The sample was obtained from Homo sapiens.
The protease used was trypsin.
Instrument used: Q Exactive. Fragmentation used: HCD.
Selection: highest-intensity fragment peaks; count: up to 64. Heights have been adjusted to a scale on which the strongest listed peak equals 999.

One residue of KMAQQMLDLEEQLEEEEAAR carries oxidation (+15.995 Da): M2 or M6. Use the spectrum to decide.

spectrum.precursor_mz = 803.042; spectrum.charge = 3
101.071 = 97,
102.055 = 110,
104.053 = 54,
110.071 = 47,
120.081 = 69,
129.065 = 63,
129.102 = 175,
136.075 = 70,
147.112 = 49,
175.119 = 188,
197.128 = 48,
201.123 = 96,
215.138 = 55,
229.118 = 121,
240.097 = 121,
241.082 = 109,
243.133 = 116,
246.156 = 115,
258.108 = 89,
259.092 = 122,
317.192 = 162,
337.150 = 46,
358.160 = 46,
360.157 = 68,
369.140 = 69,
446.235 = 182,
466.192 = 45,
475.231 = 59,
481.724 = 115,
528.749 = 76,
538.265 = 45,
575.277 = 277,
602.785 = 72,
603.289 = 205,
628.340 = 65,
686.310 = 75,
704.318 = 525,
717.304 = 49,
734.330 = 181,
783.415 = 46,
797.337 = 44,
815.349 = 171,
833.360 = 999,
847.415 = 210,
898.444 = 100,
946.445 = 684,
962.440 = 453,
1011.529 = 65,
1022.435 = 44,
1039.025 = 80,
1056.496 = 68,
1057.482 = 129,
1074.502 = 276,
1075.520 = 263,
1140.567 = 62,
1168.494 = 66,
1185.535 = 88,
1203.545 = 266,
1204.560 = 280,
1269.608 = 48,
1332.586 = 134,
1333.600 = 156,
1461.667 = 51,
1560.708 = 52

The peptide is KM[Oxidation]AQQMLDLEEQLEEEEAAR, with the modification on M2. It is M2, and not M6, that fits b4 at 475.231 and b5 at 603.289.

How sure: 99%
Fragment assignments: immonium Q at 101.071, immonium E at 102.055, immonium M at 104.053, y1 at 175.119, int(LD-CO) at 201.123, int(LE-CO) at 215.138, int(LD) at 229.118, int(EQ-H2O) at 240.097, int(EE-H2O) at 241.082, int(LE) at 243.133, y2 at 246.156, int(EQ) at 258.108, int(EE) at 259.092, y3 at 317.192, int(DLE) at 358.160, int(MLD) at 360.157, y4 at 446.235, b4 at 475.231, b8++ at 481.724, y9-H2O++ at 528.749, b9++ at 538.265, y5 at 575.277, b10++ at 602.785, b5 at 603.289, y6-H2O at 686.310, y6 at 704.318, b6-NH3 at 717.304, b6 at 734.330, b7-CH4SO at 783.415, y7-H2O at 815.349, y7 at 833.360, b7 at 847.415, b8-CH4SO at 898.444, y8 at 946.445, b8 at 962.440, b9-CH4SO at 1011.529, y9-H2O at 1056.496, y9-NH3 at 1057.482, y9 at 1074.502, b9 at 1075.520, b10-CH4SO at 1140.567, y10-H2O at 1185.535, y10 at 1203.545, b10 at 1204.560, b11-CH4SO at 1269.608, y11 at 1332.586, b11 at 1333.600, b12 at 1461.667, y13 at 1560.708